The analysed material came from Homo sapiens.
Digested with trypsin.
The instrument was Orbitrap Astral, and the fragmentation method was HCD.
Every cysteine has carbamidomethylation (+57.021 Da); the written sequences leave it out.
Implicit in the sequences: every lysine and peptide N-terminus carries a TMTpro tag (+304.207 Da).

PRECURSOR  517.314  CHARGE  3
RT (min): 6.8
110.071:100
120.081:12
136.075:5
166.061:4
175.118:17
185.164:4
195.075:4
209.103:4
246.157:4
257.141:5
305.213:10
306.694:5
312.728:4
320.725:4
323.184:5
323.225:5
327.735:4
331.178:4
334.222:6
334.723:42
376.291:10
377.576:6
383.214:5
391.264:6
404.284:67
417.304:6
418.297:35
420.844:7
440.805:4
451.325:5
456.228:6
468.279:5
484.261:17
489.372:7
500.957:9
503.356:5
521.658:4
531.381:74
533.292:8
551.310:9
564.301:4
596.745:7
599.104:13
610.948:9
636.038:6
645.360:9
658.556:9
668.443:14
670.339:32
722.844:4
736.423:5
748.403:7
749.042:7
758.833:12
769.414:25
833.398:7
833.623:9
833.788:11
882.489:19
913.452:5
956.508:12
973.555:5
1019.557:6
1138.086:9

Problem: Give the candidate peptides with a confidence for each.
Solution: LLHLVWTHAR 0.99

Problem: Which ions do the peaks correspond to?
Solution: 110.071 imm(H), 531.381 b2+, 334.723 b3++, 418.297 b1+, 670.339 y5+, 769.414 y6+, 882.489 y7+, 484.261 y4+, 175.118 y1+, 668.443 b3+, 305.213 intact tag, 1019.557 y8+, 391.264 b4++, 383.214 y3+, 209.103 internal-HA, 246.157 y2+, 440.805 b5++